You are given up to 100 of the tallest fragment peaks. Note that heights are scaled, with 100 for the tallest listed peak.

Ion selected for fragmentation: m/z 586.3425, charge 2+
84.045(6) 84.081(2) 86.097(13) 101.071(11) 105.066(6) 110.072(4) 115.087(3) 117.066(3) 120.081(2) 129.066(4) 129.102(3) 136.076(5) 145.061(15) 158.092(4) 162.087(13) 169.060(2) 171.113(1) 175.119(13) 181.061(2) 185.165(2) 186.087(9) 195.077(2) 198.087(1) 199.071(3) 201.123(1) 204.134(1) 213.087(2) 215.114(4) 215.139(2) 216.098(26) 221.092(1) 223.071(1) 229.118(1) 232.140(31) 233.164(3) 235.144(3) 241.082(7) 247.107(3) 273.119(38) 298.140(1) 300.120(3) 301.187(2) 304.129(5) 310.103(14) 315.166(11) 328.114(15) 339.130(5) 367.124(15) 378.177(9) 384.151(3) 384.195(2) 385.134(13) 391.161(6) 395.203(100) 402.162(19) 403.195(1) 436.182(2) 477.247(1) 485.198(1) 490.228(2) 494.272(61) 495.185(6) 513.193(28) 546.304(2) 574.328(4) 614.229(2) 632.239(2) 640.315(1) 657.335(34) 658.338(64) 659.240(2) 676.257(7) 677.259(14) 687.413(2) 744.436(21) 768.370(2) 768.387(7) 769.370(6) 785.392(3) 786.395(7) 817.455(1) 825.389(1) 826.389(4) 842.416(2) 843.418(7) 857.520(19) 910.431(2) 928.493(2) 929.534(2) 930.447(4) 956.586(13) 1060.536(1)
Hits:
1. SQVIGINTAIR 0.99
Mods: none
Molecular formula: C50H90N16O16
Error: -1.4 ppm
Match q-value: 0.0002
Protein: Putative 2-alkenal reductase (NVIE_011300, A0A060HP70)
Neutral mass: 1170.670 Da
Order taken from the database: S1-Q2, N7-I10
Annotation: {"Q-NH3 immonium": 84.045, "L/I immonium": 86.097, "Q immonium": 101.071, "y1-NH3": 158.092, "y1": 175.119, "b2-H2O": 198.087, "b2-NH3": 199.071, "b2": 216.098, "b3-NH3": 298.140, "b3": 315.166, "y5": 574.328, "y6": 687.413, "y7": 744.436, "y8": 857.520, "y9": 956.586}

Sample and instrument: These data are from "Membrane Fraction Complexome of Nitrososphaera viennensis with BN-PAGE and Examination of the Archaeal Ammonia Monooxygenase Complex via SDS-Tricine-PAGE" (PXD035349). Origin (species): Nitrososphaera viennensis EN76. Experimental condition: strain: EN76; material: membrane fraction; medium: freshwater medium with ammonium chloride and pyruvate; setting: continuous bioreactor culture; extract: n-dodecyl-beta-D-maltoside solubilised membrane proteins, gel bands. For digestion, trypsin was used. Spectrometer: Q Exactive HF. Fragment peaks have been charge-reduced to 1+ wherever their charge could be determined.